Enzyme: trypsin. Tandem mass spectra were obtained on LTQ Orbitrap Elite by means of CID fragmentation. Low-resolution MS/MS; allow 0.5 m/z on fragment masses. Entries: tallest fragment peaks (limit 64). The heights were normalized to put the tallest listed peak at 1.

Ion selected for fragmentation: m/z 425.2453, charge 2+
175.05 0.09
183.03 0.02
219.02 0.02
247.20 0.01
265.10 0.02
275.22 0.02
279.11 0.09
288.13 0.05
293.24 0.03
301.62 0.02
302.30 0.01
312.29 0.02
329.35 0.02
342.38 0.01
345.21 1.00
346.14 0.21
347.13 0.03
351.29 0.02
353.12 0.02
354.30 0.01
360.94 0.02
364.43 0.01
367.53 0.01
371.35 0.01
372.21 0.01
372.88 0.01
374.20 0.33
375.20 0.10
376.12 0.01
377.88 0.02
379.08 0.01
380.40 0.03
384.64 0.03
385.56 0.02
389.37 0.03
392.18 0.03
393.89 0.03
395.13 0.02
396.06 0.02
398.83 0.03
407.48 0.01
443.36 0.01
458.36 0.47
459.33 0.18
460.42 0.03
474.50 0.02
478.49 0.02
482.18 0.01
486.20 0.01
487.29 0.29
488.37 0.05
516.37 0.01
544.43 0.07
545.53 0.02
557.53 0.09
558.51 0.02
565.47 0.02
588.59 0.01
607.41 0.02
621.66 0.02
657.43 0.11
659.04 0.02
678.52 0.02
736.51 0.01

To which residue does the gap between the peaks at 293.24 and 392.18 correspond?
Delta = 98.94; match: valine (V) (residue mass 99.07).

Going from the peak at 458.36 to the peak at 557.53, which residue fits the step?
The interval measures 99.17 and matches valine (V), residue mass 99.07.

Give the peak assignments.
175.05 is y_1, 288.13 is y_2, 345.21 is y_3, 458.36 is y_4, 557.53 is y_5, 279.11 is y_5(2+), 293.24 is b_2, 392.18 is b_3, 374.20 is b_3-18, 487.29 is b_4-18, 657.43 is b_6-18, 265.10 is a_2, 375.20 is b_3-18 M+1, 459.33 is y_4 M+1, 488.37 is b_4-18 M+1, 558.51 is y_5 M+1

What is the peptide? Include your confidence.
{"EYVLGLR": 0.99}

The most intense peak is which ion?
The identity of the m/z 345.21 peak is y_3: the last 3 residues (GLR), charge 1+.

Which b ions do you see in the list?
b2 and b3.